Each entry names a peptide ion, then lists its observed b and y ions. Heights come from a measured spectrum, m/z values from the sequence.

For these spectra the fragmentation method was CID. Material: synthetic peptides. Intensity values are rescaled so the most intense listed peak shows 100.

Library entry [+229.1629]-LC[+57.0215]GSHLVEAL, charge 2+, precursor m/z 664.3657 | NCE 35
332.182 2 y3
343.254 2 b1
392.702 46 b5++
413.227 2 y8++
431.250 3 y4
449.244 40 b6++
498.779 42 b7++
544.334 2 y5
560.306 1 b3
563.300 90 b8++
598.818 100 b9++
647.338 8 b4
681.393 1 y6
784.397 16 b5
897.481 17 b6
985.477 1 y9
996.550 12 b7

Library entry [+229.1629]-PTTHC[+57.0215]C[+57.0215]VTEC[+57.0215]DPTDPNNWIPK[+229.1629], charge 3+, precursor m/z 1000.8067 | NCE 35
376.276 14 y1
386.750 1 y4++
428.271 1 b2
473.328 61 y2
493.723 2 b6++
529.318 4 b3
543.257 3 b7++
549.319 5 y7++
586.413 14 y3
593.781 3 b8++
606.832 1 y8++
657.356 2 y9++
658.302 8 b9++
666.377 5 b4
705.883 8 y10++
738.318 7 b10++
763.396 2 y11++
772.492 8 y4
795.831 54 b11++
826.408 7 b5
843.411 4 y12++
844.357 6 b12++
886.535 11 y5
894.881 7 b13++
907.933 5 y13++
952.395 100 b14++
958.456 9 y14++
986.439 4 b6
1057.943 5 b16++
1085.507 9 b7
1088.006 3 y16++
1097.630 45 y7
1114.964 13 b17++
1168.021 3 y17++
1186.555 6 b8
1208.004 34 b18++
1212.657 4 y8
1236.551 2 y18++
1264.546 49 b19++
1313.072 1 b20++
1313.705 8 y9
1315.597 7 b9
1337.599 1 y20++
1410.758 10 y10
1475.628 3 b10
1525.785 1 y11
1590.655 18 b11
1685.815 1 y12
1903.782 10 b14

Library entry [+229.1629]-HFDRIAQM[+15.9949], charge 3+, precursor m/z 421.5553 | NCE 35
166.053 18 y1
184.118 2 b1++
257.652 2 b2++
294.112 3 y2
315.166 9 b3++
365.149 4 y3
367.229 23 b1
375.184 2 y6++
393.216 12 b4++
448.718 6 y7++
449.758 11 b5++
478.233 2 y4
485.277 41 b6++
549.306 100 b7++
629.324 1 b3
634.334 2 y5
749.361 1 y6

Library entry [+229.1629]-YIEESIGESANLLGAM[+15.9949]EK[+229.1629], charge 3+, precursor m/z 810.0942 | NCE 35
376.276 25 y1
447.252 7 y6++
503.794 5 y7++
505.318 20 y2
506.318 9 b2
560.815 2 y8++
635.360 5 b3
639.850 2 y10++
652.354 25 y3
704.371 2 y11++
723.391 16 y4
732.882 4 y12++
764.403 9 b4
780.412 100 y5
789.424 27 y13++
832.940 2 y14++
851.435 9 b5
893.496 35 y6
964.519 24 b6
1006.580 4 y7
1021.540 4 b7
1120.623 4 y8
1150.583 15 b8
1237.615 2 b9
1308.652 4 b10
1464.757 2 y12
1535.779 4 b12
1648.863 2 b13

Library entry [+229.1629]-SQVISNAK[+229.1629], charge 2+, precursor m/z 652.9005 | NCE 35
317.202 17 b1
376.276 49 y1
381.240 4 y5++
430.774 2 y6++
445.261 59 b2
447.313 27 y2
544.329 100 b3
561.356 35 y3
648.388 48 y4
657.413 8 b4
744.445 21 b5
761.472 77 y5
858.488 17 b6
860.540 34 y6
929.525 26 b7
988.599 24 y7

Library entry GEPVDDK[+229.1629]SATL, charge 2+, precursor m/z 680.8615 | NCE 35
233.150 3 y2
383.193 1 b4
485.756 8 b7++
498.219 1 b5
529.272 2 b8++
564.790 21 b9++
587.829 100 y9++
613.246 1 b6
615.314 36 b10++
748.477 3 y5
863.504 3 y6
970.504 5 b7
978.531 7 y7
1057.536 2 b8
1128.573 5 b9
1174.652 2 y9

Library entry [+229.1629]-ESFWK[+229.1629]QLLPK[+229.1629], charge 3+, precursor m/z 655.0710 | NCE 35
359.213 7 b1
376.276 13 y1
446.245 4 b2
473.328 100 y2
568.829 23 b5++
586.413 20 y3
593.313 17 b3
632.858 42 b6++
685.950 5 y7++
689.400 56 b7++
699.497 8 y4
745.942 68 b8++
759.484 7 y8++
779.393 4 b4
794.469 1 b9++
803.000 23 y9++
827.555 8 y5
1377.793 2 b7
1490.877 6 b8

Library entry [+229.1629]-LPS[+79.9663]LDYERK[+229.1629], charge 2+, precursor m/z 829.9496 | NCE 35
343.254 58 b1
376.276 74 y1
412.745 8 y4++
440.307 3 b2
470.258 3 y5++
526.801 7 y6++
532.377 37 y2
610.300 100 y7++
642.315 63 b8++
658.826 26 y8++
661.419 7 y3
720.389 7 b4
824.483 7 y4
835.416 3 b5
939.510 19 y5
998.480 3 b6
1052.594 20 y6
1127.522 12 b7
1219.592 27 y7
1283.623 6 b8
1316.645 22 y8

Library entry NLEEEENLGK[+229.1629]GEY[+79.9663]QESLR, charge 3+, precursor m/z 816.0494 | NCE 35
288.203 1 y2
357.177 3 b3
375.235 4 y3
438.187 1 y6++
486.219 5 b4
502.708 4 y7++
504.278 6 y4
531.219 13 y8++
615.262 8 b5
632.336 6 y5
693.359 26 b10++
709.848 11 y9++
721.870 6 b11++
738.358 100 y10++
744.305 12 b6
786.391 32 b12++
794.900 72 y11++
851.922 14 y12++
858.348 7 b7
875.366 11 y6
907.906 16 b13++
916.443 16 y13++
971.432 23 b8
980.964 9 y14++
1004.408 7 y7
1028.453 7 b9
1036.457 27 b15++
1045.486 28 y15++
1061.430 41 y8
1079.973 5 b16++
1110.007 42 y16++
1136.515 6 b17++
1166.549 1 y17++
1385.711 3 b10
1475.709 5 y10

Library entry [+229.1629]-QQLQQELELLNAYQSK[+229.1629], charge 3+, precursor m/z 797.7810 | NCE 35
376.276 77 y1
463.308 77 y2
486.287 5 b2
591.366 73 y3
599.371 14 b3
727.430 95 b4
754.430 100 y4
768.927 9 y11++
825.467 32 y5
855.489 14 b5
939.510 59 y6
984.531 18 b6
1052.594 9 y7
1097.615 9 b7
1226.658 18 b8
1339.742 9 b9
1452.826 14 b10

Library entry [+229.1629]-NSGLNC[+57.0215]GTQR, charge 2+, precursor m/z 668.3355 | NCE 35
303.178 19 y2
344.213 26 b1
368.164 11 y6++
404.225 11 y3
424.706 4 y7++
431.245 25 b2
461.247 17 y4
488.267 32 b3
601.351 100 b4
621.277 40 y5
715.394 62 b5
735.320 26 y6
848.404 15 y7
875.424 45 b6
905.426 43 y8
932.446 25 b7
992.458 83 y9
1033.493 30 b8
1161.552 36 b9

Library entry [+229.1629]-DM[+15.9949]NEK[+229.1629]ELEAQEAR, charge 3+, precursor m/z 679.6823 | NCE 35
246.156 25 y2
574.294 50 y5
611.313 50 b6++
651.864 75 y9++
667.855 50 b7++
732.376 50 b8++
816.421 25 y7
831.924 50 b10++
846.925 25 y12++
896.445 100 b11++
931.964 50 b12++

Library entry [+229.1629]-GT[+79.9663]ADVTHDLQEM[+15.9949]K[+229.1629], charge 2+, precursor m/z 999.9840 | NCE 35
287.192 3 b1
376.276 65 y1
468.206 13 b2
496.226 2 b7++
504.765 8 y6++
523.311 13 y2
539.243 4 b3
553.740 4 b8++
573.295 12 y7++
610.281 5 b9++
623.819 4 y8++
652.354 13 y3
654.270 52 b4
673.353 11 y9++
674.311 5 b10++
730.866 12 y10++
738.832 7 b11++
753.338 36 b5
766.385 28 y11++
780.412 20 y4
812.350 100 b12++
854.386 13 b6
856.892 15 y12++
893.496 75 y5
991.445 16 b7
1008.523 31 y6
1106.472 48 b8
1145.582 23 y7
1219.556 13 b9
1246.630 26 y8
1345.698 58 y9
1347.614 11 b10
1460.725 9 y10
1476.657 9 b11
1531.762 57 y11
1623.692 6 b12

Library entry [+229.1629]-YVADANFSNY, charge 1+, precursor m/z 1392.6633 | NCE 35
393.234 4 b1
492.302 17 b2
563.339 15 b3
678.366 100 b4
749.403 27 b5
863.446 52 b6
901.369 1 y8
1000.437 3 y9
1010.514 65 b7
1097.547 33 b8
1211.589 80 b9